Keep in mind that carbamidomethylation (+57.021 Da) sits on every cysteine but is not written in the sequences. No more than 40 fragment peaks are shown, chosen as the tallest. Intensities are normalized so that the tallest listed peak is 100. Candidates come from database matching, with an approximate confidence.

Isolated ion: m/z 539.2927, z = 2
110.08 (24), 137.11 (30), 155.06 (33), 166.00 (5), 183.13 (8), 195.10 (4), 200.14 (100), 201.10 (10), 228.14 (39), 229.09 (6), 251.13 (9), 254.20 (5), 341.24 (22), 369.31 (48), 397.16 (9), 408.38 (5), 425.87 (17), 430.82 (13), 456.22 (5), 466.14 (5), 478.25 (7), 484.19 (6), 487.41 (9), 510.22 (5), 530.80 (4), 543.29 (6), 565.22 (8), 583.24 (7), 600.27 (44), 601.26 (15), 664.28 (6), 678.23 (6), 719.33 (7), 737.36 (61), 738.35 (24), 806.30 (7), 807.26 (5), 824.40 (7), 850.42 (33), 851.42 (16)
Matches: {"NIIHGSDSVK[+8.0142]": 0.99}
Chemical formula: C39[13C]6H76N12[15N]2O16 | Explained intensity: 81% | Cleavages seen: 7 of 9 | Measured neutral mass: 1076.571 Da | Residues whose order the peaks leave open: N1-I2, D7-S8
Assigned peaks: imm H = 110.08; y1-H2O = 137.11; y1 = 155.06; a2 = 200.14; b2 = 228.14; y2 = 254.20; y3 or b3 = 341.24; y7^2 or b7^2 = 369.31; y8^2 = 425.87; y4 = 456.22; b4 = 478.25; y5 = 543.29; y6-NH3 = 583.24; y6 = 600.27; y6 13C = 601.26; y7 = 737.36; y7 13C = 738.35; b8-H2O = 806.30; b8 = 824.40; y8 = 850.42; y8 13C = 851.42

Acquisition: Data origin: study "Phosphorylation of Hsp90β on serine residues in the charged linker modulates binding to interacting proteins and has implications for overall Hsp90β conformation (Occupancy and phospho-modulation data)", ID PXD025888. The sample is from Homo sapiens. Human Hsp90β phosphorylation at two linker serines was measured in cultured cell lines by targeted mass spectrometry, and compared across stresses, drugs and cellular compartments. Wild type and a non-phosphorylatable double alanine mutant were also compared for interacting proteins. Acquisition instrument: Orbitrap Fusion. Low-resolution MS/MS; allow 0.5 m/z on fragment masses.